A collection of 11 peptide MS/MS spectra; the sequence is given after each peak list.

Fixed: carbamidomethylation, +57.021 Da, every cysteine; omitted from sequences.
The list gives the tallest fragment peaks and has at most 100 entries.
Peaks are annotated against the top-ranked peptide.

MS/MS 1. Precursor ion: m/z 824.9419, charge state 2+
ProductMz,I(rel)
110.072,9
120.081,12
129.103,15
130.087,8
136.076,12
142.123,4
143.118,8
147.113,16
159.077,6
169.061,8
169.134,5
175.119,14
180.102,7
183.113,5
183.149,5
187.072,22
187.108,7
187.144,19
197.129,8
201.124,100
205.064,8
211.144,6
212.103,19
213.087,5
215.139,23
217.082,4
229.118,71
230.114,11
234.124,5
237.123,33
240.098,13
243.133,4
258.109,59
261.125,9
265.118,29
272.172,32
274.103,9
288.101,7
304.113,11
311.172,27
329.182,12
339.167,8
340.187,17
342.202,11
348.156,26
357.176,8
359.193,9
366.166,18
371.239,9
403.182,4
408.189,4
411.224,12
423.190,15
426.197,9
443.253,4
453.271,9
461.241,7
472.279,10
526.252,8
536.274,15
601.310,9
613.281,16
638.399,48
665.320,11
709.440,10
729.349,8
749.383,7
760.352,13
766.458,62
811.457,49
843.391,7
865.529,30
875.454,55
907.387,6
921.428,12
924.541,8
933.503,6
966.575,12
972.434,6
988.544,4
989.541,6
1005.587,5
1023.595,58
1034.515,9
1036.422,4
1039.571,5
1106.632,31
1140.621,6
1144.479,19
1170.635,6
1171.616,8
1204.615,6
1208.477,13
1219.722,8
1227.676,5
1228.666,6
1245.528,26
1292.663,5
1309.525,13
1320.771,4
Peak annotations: 766.458 y(8); 1023.595 y(11); 638.399 y(6); 237.123 a(2); 272.172 y(2); 1106.632 y(12)-64; 865.529 y(9); 265.118 b(2); 348.156 b(3)-18; 366.166 b(3); 175.119 y(1); 966.575 y(10); 136.076 Y immonium; 329.182 internal-TVGA; 709.440 y(7); 371.239 y(3); 1219.722 y(13)-64; 461.241 b(4)-18; 1170.635 y(12); 1005.587 y(11)-18; 1320.771 y(14)-64
Ranking:
1. TYTLM(ox)GTVGAPGLVPR	very strong
Neutral mass: 1647.869 Da

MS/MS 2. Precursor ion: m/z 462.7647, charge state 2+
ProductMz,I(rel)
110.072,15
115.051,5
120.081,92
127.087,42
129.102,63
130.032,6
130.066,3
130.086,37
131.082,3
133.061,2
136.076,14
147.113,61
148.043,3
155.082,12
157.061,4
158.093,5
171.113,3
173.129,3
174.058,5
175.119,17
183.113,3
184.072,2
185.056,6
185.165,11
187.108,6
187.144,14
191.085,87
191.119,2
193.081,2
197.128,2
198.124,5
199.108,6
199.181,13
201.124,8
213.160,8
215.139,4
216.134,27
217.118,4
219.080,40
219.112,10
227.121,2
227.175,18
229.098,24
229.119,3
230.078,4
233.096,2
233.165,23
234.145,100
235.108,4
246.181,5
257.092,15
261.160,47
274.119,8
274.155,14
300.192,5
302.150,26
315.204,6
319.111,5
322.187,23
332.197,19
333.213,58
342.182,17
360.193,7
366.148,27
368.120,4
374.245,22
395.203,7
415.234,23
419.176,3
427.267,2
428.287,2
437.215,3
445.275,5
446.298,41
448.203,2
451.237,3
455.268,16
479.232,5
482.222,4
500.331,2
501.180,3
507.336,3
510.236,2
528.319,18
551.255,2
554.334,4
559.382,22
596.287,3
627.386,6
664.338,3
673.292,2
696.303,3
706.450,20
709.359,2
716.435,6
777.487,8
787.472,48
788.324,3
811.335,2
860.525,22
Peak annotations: 234.145 y(2); 120.081 F immonium; 191.085 a(2); 129.102 y(1)-18; 147.113 y(1); 333.213 y(3); 261.160 internal-FI; 446.298 y(4); 219.080 b(2); 130.086 y(1)-17; 216.134 y(2)-18; 366.148 b(3); 302.150 b(3)-64; 415.234 b(4)-64; 233.165 internal-FI-28; 559.382 y(5); 374.245 internal-FII; 706.450 y(6); 332.197 internal-AFI; 528.319 b(5)-64; 227.175 internal-II; 199.181 internal-II-28; 155.082 b(2)-64; 185.165 internal-IV-28; 219.112 internal-AF; 777.487 y(7); 213.160 internal-IV; 627.386 b(6)-64; 187.108 internal-VS; 315.204 y(3)-18; 479.232 b(4); 300.192 internal-IVS; 215.139 y(4)-17^2; 217.118 y(2)-17; 451.237 a(4); 191.119 internal-AF-28; 428.287 y(4)-18
Ranking:
1. M(ox)AFIIVSK	very strong
Neutral mass: 923.515 Da

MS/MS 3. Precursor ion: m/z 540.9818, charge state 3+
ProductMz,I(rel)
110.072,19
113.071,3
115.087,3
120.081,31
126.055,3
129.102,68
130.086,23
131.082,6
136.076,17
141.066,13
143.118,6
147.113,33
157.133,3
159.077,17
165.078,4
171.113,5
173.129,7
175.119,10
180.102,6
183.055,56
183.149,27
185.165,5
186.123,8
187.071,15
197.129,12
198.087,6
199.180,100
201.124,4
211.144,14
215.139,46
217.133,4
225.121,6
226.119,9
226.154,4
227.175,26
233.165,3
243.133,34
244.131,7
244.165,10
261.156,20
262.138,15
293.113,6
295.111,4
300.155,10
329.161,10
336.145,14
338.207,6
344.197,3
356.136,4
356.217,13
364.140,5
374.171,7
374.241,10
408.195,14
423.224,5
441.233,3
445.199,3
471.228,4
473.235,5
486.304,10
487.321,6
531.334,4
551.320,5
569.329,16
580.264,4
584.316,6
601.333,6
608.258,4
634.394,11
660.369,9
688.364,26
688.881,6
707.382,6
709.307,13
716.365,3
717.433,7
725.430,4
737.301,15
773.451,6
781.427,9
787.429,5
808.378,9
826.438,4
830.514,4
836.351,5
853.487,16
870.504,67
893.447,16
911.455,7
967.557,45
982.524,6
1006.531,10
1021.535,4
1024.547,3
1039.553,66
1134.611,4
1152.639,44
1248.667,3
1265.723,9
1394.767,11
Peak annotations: 199.180 a(2); 129.102 y(1)-18; 1039.553 y(9); 1152.639 y(10); 147.113 y(1); 227.175 b(2); 130.086 y(1)-17; 569.329 y(5); 853.487 y(7); 262.138 y(2); 356.217 b(3); 1394.767 y(12); 300.155 internal-LGE; 1265.723 y(11); 244.131 y(2)-18; 982.524 y(8); 338.207 b(3)-18; 688.881 y(12)-18^2; 423.224 internal-PPLD; 551.320 y(5)-18; 725.430 y(6); 1021.535 y(9)-18; 471.228 internal-GEQR
Ranking:
1. LIELLGEQRPPLDK	very strong
Neutral mass: 1619.924 Da

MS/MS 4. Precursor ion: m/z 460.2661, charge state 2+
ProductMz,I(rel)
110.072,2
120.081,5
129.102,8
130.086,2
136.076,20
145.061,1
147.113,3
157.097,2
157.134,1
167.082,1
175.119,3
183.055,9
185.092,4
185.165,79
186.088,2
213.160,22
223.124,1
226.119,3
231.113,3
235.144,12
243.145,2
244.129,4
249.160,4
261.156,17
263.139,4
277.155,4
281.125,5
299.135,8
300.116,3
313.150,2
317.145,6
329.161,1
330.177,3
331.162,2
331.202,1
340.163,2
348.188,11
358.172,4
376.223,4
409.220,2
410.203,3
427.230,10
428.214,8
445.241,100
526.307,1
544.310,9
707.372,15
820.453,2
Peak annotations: 445.241 y(4); 185.165 a(2); 213.160 b(2); 136.076 Y immonium; 261.156 y(2); 707.372 y(6); 235.144 internal-YV-28; 348.188 y(3); 427.230 y(4)-18; 544.310 y(5); 428.214 y(4)-17; 129.102 y(1)-18; 299.135 internal-PSN; 281.125 internal-PSN-18; 277.155 internal-IY; 263.139 internal-YV; 249.160 internal-IY-28; 185.092 internal-PS; 244.129 y(2)-17; 376.223 b(3); 147.113 y(1); 330.177 y(3)-18; 243.145 y(2)-18; 331.162 y(3)-17; 820.453 y(7); 130.086 y(1)-17; 157.097 internal-PS-28; 223.124 y(4)^2; 167.082 internal-PS-18
Ranking:
1. VIYVPSNK	very strong
Neutral mass: 918.518 Da

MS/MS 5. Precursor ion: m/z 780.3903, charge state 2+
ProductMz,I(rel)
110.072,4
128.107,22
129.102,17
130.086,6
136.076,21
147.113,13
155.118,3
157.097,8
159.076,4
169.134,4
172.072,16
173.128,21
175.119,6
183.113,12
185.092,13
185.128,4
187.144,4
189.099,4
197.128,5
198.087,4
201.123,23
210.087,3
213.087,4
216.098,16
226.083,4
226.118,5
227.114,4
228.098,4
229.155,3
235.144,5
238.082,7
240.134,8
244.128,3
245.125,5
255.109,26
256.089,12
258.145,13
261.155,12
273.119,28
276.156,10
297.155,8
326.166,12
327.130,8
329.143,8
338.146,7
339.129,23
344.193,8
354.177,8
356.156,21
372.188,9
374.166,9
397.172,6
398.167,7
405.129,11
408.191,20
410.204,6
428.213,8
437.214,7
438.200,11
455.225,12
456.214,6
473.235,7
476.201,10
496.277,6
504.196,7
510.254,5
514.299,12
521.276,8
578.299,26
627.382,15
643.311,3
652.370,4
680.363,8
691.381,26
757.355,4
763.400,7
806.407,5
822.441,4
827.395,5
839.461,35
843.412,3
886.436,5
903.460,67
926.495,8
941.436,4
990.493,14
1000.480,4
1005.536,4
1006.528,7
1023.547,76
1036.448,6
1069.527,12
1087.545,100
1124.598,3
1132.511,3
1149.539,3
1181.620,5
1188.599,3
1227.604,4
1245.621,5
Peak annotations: 1087.545 y(10); 1023.547 y(10)-64; 903.460 y(8); 839.461 y(8)-64; 273.119 internal-TNG; 255.109 internal-TNG-18; 578.299 y(5); 691.381 y(6); 201.123 b(2); 173.128 a(2); 408.191 y(3); 129.102 y(1)-18; 627.382 y(6)-64; 990.493 y(9); 147.113 y(1); 1069.527 y(10)-18; 261.155 y(2); 455.225 b(5)-18; 514.299 y(5)-64; 183.113 b(2)-18; 374.166 internal-TNGT; 372.188 b(4); 926.495 y(9)-64; 297.155 b(3)-18; 344.193 a(4); 354.177 b(4)-18; 521.276 y(4); 473.235 b(5); 496.277 internal-PDLGL; 130.086 y(1)-17; 397.172 internal-PSPD; 456.214 b(5)-17; 806.407 y(7); 510.254 internal-PSPDL; 886.436 y(8)-17; 1181.620 y(12)-64; 1245.621 y(12); 1227.604 y(12)-18; 643.311 internal-PDLGLM(ox); 1188.599 y(11); 1124.598 y(11)-64; 244.128 y(2)-17
Ranking:
1. VTNGTPSPDLGLM(ox)NK	very strong
Protein match: dihydropyrimidinase (SFRICE_006993, A0A2H1W4V5)
Neutral mass: 1558.766 Da

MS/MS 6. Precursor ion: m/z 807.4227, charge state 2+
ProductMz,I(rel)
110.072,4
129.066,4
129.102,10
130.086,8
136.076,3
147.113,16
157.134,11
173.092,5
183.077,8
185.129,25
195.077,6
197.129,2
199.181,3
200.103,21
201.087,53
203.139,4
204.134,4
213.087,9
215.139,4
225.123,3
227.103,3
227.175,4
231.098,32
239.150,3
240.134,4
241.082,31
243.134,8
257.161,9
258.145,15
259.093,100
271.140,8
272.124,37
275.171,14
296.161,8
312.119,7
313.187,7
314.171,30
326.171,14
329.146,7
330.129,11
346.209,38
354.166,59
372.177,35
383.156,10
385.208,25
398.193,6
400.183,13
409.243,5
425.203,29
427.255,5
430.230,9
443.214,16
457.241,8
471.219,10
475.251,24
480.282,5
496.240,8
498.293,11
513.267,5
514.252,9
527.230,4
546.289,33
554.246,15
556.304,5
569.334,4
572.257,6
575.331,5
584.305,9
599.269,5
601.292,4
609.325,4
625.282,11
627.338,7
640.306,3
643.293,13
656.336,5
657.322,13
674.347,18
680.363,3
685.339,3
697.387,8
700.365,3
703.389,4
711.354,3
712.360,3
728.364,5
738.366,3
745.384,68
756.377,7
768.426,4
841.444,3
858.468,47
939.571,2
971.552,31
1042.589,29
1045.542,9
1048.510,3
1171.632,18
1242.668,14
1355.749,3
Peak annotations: 259.093 b(2); 745.384 y(7); 354.166 b(3)-18; 201.087 internal-AE; 858.468 y(8); 346.209 y(3); 272.124 internal-AEA; 372.177 b(3); 546.289 y(5); 231.098 a(2); 241.082 b(2)-18; 971.552 y(9); 314.171 internal-ELA; 1042.589 y(10); 425.203 b(4)-18; 185.129 internal-LA; 385.208 internal-LAEA; 475.251 y(4); 200.103 internal-AQ; 1171.632 y(11); 674.347 y(6); 443.214 b(4); 147.113 y(1); 554.246 b(5)-18; 258.145 y(2)-17; 1242.668 y(12); 275.171 y(2); 643.293 b(6); 400.183 internal-AQAE; 657.322 y(6)-17; 625.282 b(6)-18; 157.134 internal-LA-28; 129.102 y(1)-18; 257.161 y(2)-18; 457.241 y(4)-18; 243.134 internal-EL; 296.161 internal-ELA-18; 183.077 internal-AE-18; 271.140 internal-AQA; 130.086 y(1)-17; 329.146 internal-QAE; 756.377 b(7); 313.187 internal-IAQ; 572.257 b(5); 656.336 y(6)-18; 173.092 internal-AE-28; 427.255 internal-EALI; 728.364 y(7)-17; 227.175 internal-LI; 215.139 internal-EL-28; 841.444 y(8)-17; 738.366 b(7)-18; 199.181 internal-LI-28; 1355.749 y(13); 225.123 internal-EL-18
Ranking:
1. EELAEALIAQAEAQK	very strong
Protein match: A-kinase anchor protein 1, mitochondrial (LOC118266851, A0A2H1WNS6)
Neutral mass: 1612.831 Da

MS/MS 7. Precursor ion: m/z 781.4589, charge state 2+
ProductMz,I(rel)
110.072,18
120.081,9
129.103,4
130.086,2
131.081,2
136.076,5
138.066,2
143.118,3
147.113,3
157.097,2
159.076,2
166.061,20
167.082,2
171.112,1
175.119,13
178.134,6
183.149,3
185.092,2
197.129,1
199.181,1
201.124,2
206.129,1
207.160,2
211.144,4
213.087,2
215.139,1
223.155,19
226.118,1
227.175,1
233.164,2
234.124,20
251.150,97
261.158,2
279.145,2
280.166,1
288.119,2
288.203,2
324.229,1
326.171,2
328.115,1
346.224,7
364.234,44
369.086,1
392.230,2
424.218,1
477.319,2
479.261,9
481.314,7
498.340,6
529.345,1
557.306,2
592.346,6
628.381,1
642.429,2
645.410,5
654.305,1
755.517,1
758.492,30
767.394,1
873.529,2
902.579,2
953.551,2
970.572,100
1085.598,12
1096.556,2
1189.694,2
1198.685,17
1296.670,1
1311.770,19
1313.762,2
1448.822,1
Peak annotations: 970.572 y(8); 251.150 b(2); 364.234 b(3); 758.492 y(6); 223.155 a(2); 1311.770 y(11); 110.072 H immonium; 1198.685 y(10); 175.119 y(1); 1085.598 y(9); 120.081 F immonium; 479.261 internal-HLLD; 346.224 b(3)-18; 481.314 y(4)-17; 498.340 y(4); 592.346 b(5); 645.410 y(5); 211.144 internal-PL; 183.149 internal-PL-28; 288.203 y(2); 326.171 internal-LDP; 233.164 internal-IF-28; 213.087 internal-DP; 185.092 internal-DP-28; 953.551 y(8)-17; 477.319 b(4); 261.158 internal-IF; 1448.822 y(12); 324.229 internal-PLL; 199.181 internal-LL-28; 328.115 internal-DPD; 628.381 y(5)-17; 227.175 internal-LL
Ranking:
1. LHLLDPDIFPLLR	very strong
Neutral mass: 1560.903 Da

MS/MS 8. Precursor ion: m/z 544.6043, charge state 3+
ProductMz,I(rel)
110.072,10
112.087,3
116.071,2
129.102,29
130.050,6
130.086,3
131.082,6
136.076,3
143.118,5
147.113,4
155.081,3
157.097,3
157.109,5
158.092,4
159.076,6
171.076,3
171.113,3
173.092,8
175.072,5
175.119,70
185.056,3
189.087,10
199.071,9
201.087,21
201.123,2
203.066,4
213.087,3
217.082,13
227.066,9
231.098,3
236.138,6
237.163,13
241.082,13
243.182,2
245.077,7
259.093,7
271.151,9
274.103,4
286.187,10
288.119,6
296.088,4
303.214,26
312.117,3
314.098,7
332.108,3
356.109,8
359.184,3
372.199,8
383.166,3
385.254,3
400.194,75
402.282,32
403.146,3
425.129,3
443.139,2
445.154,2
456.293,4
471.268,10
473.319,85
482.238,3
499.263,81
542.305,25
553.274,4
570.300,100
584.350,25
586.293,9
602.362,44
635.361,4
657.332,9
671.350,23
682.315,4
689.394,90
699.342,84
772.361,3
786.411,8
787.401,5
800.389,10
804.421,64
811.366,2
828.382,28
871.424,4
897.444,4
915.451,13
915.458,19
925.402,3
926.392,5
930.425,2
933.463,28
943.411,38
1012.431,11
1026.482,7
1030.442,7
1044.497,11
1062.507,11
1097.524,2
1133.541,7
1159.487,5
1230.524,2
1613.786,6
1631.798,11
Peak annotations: 570.300 b(5); 689.394 y(6); 473.319 y(4); 699.342 b(6); 499.263 b(4); 400.194 b(3); 175.119 y(1); 804.421 y(7); 602.362 y(5); 943.411 b(8); 402.282 y(3); 933.463 y(8); 828.382 b(7); 303.214 y(2); 584.350 y(5)-18; 542.305 a(5); 671.350 a(6); 201.087 internal-AE; 915.451 y(8)-18; 217.082 internal-SE; 237.163 y(4)^2; 241.082 internal-EE-18; 1044.497 y(9)-18; 1631.798 prec; 1012.431 b(9)-18; 1062.507 y(9); 800.389 a(7); 471.268 a(4); 189.087 internal-SE-28; 286.187 y(2)-17; 199.071 internal-SE-18; 227.066 internal-ED-18; 271.151 b(2); 786.411 y(7)-18; 173.092 internal-AE-28; 372.199 a(3); 1030.442 b(9); 1133.541 y(10); 245.077 internal-ED; 259.093 internal-EE; 314.098 internal-EDS-18; 288.119 internal-SEA; 157.109 y(1)-18; 787.401 y(7)-17; 175.072 internal-DS-28; 1159.487 b(10); 143.118 internal-VA-28; 926.392 b(8)-17; 456.293 y(4)-17; 682.315 b(6)-17; 203.066 internal-DS; 158.092 y(1)-17; 553.274 b(5)-17; 112.087 R-17 immonium; 231.098 internal-EE-28; 385.254 y(3)-17; 383.166 b(3)-17; 185.056 internal-DS-18; 482.238 b(4)-17; 925.402 b(8)-18; 332.108 internal-EDS; 403.146 internal-DSEA; 171.113 internal-VA; 811.366 b(7)-17; 445.154 internal-AEED; 1230.524 b(11)
Ranking:
1. RNEVAEEDSEAVKR	very strong
Neutral mass: 1630.791 Da

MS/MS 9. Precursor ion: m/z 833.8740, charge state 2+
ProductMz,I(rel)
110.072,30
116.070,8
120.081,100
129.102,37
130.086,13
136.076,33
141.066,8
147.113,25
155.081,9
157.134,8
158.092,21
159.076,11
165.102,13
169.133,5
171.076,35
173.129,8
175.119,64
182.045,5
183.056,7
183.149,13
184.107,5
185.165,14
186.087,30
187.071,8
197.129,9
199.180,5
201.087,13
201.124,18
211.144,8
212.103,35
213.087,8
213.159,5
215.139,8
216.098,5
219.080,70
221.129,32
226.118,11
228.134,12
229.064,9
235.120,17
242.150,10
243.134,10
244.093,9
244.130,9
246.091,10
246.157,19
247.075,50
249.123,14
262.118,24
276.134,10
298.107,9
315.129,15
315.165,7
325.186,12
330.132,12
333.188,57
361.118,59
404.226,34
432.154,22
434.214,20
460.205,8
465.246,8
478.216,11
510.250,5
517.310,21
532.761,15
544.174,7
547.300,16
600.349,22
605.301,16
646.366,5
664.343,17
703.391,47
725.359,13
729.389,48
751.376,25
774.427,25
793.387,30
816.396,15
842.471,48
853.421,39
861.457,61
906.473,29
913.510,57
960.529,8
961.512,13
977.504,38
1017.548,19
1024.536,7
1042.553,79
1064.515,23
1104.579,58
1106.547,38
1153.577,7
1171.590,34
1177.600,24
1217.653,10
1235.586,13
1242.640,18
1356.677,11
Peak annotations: 1042.553 y(10)-64; 219.080 a(2); 175.119 y(1); 361.118 b(3); 913.510 y(9)-64; 333.188 y(3); 247.075 b(2); 842.471 y(8)-64; 729.389 y(7)-64; 1106.547 y(10); 977.504 y(9); 1171.590 y(11)-64; 404.226 y(4); 793.387 y(7); 906.473 y(8); 432.154 b(4); 600.349 y(6)-64; 517.310 y(5); 158.092 y(1)-17; 246.157 y(2); 1242.640 y(12)-64; 664.343 y(6); 315.129 internal-NAE; 1235.586 y(11); 330.132 internal-AEE; 1356.677 y(13)-64; 229.064 b(2)-18; 544.174 b(5)-17
Ranking:
1. DMNAEEALEM(ox)LASAR	very strong
Protein match: Protein Gawky isoform X1 (LOC118264424, A0A2H1WL85)
Neutral mass: 1665.733 Da

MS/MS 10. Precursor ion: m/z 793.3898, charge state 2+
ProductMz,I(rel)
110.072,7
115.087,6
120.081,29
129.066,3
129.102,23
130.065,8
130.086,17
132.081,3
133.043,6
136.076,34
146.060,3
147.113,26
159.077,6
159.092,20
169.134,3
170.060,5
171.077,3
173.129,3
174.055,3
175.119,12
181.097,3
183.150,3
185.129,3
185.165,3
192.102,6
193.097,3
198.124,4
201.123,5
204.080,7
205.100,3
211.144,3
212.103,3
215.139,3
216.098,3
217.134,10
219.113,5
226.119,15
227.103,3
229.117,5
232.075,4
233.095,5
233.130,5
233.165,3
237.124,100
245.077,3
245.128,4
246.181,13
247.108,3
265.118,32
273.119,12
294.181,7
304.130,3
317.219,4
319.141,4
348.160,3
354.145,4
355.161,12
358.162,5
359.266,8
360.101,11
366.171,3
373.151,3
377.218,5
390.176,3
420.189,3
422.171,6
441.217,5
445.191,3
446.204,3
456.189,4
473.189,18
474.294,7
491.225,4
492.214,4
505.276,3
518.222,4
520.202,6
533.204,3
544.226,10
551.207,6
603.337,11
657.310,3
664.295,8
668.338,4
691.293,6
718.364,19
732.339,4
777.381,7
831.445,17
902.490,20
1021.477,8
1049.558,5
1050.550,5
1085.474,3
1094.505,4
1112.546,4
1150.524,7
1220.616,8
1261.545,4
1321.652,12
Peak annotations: 237.124 a(2); 136.076 Y immonium; 265.118 b(2); 120.081 F immonium; 147.113 y(1); 129.102 y(1)-18; 902.490 y(8); 718.364 y(6); 473.189 internal-IDED; 831.445 y(7); 130.086 y(1)-17; 246.181 y(2); 273.119 internal-TGN; 1321.652 y(12); 603.337 y(5); 1220.616 y(11); 359.266 y(3); 474.294 y(4); 520.202 b(5)-17; 159.077 internal-TG; 1049.558 y(9); 358.162 internal-IDE; 229.117 internal-ID; 219.113 internal-FA; 201.123 internal-ID-28; 319.141 internal-GNF; 420.189 internal-TGNF; 390.176 internal-GNFA; 247.108 b(2)-18; 245.077 internal-DE; 348.160 b(3)-18; 366.171 b(3); 185.129 internal-AI
Ranking:
1. TYTGNFAIDEDIVK	very strong
Neutral mass: 1584.765 Da

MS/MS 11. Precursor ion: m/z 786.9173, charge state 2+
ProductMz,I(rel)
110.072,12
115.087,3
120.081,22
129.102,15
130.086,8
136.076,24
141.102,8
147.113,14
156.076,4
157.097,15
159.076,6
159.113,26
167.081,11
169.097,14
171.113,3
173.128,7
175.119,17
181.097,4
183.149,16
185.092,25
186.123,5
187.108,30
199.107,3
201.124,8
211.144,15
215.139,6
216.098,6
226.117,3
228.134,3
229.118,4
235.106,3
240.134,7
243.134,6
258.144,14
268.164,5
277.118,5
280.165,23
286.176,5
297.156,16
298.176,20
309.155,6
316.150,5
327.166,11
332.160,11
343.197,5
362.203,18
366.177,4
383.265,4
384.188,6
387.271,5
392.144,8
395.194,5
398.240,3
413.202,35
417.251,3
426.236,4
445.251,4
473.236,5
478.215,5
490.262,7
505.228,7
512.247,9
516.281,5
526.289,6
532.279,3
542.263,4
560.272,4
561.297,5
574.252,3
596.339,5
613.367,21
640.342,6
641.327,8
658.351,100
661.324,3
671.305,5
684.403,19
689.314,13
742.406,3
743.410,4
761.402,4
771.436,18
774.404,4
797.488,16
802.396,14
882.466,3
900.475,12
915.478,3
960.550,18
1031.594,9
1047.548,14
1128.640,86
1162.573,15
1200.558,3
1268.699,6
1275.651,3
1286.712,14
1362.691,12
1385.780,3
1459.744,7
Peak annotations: 658.351 y(6); 413.202 internal-PSLD; 280.165 b(3)-18; 120.081 F immonium; 298.176 b(3); 362.203 y(3); 771.436 y(7); 183.149 a(2); 297.156 internal-PAQ; 129.102 y(1)-18; 211.144 b(2); 1162.573 y(10); 258.144 y(2)-17; 147.113 y(1); 1047.548 y(9); 802.396 b(7); 689.314 internal-PSLDFE; 900.475 y(8); 1362.691 y(12); 512.247 internal-PAQSQ; 641.327 y(6)-17; 130.086 y(1)-17; 392.144 internal-DFE; 1459.744 y(13); 490.262 y(4); 505.228 internal-LDFE; 526.289 b(5); 384.188 internal-PAQS; 640.342 y(6)-18; 473.236 y(4)-17; 561.297 y(5); 316.150 internal-SLD; 774.404 a(7); 560.272 internal-PSLDF; 882.466 y(8)-18; 1275.651 y(11); 915.478 b(8)
Ranking:
1. IPSLDFEIPAQSQK	very strong
Neutral mass: 1571.820 Da

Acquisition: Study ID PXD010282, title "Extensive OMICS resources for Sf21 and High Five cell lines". The study covers Spodoptera frugiperda and Trichoplusia ni. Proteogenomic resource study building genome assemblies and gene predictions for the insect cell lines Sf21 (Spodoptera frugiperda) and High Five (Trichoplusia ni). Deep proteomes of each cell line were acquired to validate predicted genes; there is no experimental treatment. Proteins were cut into peptides with trypsin. Fragment peaks have been charge-reduced to 1+ wherever their charge could be determined.